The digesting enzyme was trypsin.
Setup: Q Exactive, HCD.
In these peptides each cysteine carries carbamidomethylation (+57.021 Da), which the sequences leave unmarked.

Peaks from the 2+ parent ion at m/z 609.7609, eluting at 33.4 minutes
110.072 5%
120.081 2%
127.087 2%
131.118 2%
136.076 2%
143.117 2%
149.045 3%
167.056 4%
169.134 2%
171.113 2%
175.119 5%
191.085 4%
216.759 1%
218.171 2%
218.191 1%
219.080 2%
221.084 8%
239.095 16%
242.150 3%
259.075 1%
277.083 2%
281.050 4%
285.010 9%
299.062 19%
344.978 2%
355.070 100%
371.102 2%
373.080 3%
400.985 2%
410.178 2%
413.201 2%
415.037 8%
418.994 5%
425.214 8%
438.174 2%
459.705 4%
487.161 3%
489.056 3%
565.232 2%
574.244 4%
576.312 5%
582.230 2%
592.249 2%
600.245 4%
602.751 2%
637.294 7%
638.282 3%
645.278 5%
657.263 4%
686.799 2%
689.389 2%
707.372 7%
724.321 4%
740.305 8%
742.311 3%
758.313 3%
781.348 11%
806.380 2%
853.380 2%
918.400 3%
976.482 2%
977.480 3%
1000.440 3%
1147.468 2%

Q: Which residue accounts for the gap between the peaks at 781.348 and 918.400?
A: They sit 137.052 apart, and that matches histidine (H) (residue mass 137.059).

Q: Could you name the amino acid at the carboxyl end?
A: Residue: arginine (R).

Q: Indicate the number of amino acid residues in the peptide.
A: The peptide is 12 residues long.

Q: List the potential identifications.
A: AGGDHGSPDSYR, probability 99%

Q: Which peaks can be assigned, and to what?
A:
mz,ion
110.072,H immonium
136.076,Y immonium
175.119,y(1)+
239.095,b(6)-H2O++
410.178,a(5)+
425.214,y(3)+
438.174,b(5)+
459.705,y(8)++
565.232,y(11)-H2O++
574.244,y(11)++
582.230,b(7)+
637.294,y(5)+
724.321,y(6)+
781.348,y(7)+
918.400,y(8)+
1147.468,y(11)+

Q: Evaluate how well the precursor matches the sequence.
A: theoretical_mz=609.7603; error=+0.9 ppm.

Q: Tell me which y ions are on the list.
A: y1, y3, y5, y6, y7, y8 and y11.

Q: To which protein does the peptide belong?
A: Adenylosuccinate lyase (ADSL, P30566), residues 3 to 14.

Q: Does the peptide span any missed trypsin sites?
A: No.